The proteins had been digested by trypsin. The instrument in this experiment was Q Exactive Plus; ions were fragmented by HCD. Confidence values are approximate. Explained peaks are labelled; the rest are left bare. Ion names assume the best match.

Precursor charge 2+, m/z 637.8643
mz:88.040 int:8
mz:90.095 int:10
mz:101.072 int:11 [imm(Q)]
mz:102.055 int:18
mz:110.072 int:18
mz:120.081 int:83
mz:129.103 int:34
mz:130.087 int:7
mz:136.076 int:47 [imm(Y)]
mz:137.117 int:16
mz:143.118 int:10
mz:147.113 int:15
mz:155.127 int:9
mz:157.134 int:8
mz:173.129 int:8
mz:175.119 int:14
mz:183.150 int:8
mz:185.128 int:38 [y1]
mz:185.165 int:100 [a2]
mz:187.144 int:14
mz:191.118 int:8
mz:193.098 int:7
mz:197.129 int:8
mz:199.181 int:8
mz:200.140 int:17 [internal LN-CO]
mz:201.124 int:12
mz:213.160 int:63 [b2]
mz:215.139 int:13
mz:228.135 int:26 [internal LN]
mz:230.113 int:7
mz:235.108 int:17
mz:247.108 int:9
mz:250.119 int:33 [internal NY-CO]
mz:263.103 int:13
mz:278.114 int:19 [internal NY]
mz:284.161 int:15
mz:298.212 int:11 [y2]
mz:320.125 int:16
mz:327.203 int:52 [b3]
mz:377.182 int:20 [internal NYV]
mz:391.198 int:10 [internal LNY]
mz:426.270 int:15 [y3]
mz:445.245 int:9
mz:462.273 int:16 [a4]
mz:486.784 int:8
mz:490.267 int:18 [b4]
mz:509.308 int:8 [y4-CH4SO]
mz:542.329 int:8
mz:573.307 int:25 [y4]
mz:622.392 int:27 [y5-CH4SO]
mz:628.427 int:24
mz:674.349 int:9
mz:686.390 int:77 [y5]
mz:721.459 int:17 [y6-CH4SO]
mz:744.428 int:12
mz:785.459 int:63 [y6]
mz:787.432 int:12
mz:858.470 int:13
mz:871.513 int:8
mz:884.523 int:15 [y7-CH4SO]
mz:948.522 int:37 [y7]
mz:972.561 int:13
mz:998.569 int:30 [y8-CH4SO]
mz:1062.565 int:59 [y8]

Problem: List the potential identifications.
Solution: VLNYVLM[+15.9949]QLR[+10.0083] [99%]

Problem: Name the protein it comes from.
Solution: Ran GTPase-activating protein (RanGAP, Q9VIW3), residues 539 to 548.

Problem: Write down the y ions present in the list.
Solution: y1, y2, y3, y4, y5, y6, y7 and y8.